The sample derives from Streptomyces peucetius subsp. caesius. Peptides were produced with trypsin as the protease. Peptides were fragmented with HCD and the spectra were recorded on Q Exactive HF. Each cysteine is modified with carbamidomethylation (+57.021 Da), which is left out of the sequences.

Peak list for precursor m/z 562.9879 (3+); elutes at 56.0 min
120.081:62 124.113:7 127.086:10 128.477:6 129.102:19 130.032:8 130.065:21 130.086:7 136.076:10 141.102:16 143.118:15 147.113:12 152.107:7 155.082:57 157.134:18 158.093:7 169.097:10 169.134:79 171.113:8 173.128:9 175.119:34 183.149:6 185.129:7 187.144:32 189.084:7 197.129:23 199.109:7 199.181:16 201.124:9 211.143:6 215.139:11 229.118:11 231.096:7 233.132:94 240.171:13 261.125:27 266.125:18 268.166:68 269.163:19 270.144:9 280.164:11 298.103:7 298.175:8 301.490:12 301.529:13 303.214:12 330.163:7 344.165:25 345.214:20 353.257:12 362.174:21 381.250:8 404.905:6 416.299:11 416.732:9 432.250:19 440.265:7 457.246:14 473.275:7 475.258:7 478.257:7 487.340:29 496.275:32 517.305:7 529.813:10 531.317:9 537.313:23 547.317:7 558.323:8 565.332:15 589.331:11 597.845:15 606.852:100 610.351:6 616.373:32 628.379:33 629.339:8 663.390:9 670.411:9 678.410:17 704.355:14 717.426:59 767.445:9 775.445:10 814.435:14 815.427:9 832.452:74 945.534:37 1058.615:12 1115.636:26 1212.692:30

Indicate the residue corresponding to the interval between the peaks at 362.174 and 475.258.
Gap 113.084: leucine or isoleucine (L/I), residue mass 113.084.

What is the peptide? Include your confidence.
* M(+15.99)ITLPGLLDTEAIRK [confident]

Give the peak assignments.
mz,ion
606.852,y11^2
233.132,a2
832.452,y7
268.166,int. LPG
717.426,y6
155.082,int. PG
945.534,y8
187.144,int. IT-CO
496.275,int. PGLLD
616.373,y5
1212.692,y11
487.340,y4
261.125,b2
1115.636,y10
344.165,b3-H2O
197.129,b2-CH4SO
362.174,b3
129.102,y1-H2O
157.134,int. AI-CO
565.332,b6-CH4SO
143.118,int. GL-CO
597.845,y11-H2O^2
457.246,b4-H2O
814.435,y7-H2O
147.113,y1
303.214,y2
1058.615,y9
215.139,int. IT
229.118,int. LD
416.299,y3
127.086,int. PG-CO
529.813,y9^2
815.427,y7-NH3
416.732,y7^2
663.390,y12^2
201.124,int. LD-CO
298.175,b3-CH4SO
381.250,int. LPGL
171.113,int. GL
629.339,b6
558.323,y10^2
231.096,int. TE
475.258,b4
473.275,y8^2
185.129,int. AI
130.086,y1-NH3
330.163,int. LDT
183.149,int. LP-CO
211.143,int. LP

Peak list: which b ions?
b2, b3, b4 and b6.